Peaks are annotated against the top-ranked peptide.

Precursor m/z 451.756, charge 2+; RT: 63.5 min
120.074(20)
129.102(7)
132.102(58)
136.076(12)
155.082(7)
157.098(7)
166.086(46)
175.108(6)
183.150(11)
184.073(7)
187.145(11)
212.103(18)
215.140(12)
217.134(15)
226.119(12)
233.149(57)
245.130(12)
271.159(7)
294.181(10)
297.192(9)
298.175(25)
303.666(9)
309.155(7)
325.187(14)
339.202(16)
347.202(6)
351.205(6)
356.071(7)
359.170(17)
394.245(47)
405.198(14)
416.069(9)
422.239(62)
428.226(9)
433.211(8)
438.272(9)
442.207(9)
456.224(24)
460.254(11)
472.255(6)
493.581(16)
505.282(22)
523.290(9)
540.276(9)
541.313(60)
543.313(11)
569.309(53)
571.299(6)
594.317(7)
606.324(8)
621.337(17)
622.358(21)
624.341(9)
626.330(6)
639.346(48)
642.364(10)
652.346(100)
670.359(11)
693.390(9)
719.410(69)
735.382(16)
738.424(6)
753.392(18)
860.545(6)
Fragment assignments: b2 = 155.082 | y1 = 166.086 | b3 = 212.103 | b4 = 309.155 | int. GGPI = 325.187 | a5 = 394.245 | b5 = 422.239 | b6-18 = 505.282 | b6 = 523.290 | b7-18 = 606.324 | b7 = 624.341 | b8-18 = 719.410
Top candidate: PGGPITTLF
Confidence: 50%
Close rivals: FPGGPITTL (40%)
More than one peptide fits the precursor and some of the fragments.

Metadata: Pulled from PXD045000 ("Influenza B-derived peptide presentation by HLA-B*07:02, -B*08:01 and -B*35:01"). The sample analysed here came from Homo sapiens. Conditions of this sample: strain: C1R.B*35:01; material: B-lymphoblastoid cells; genotype: transfected with HLA-B*35:01; treatment: uninfected; extract: HLA class I peptides immunopurified with W6/32 antibody; fraction: pool 4. Data were acquired on peptides that had not been treated with a protease. Spectra were acquired on Q Exactive.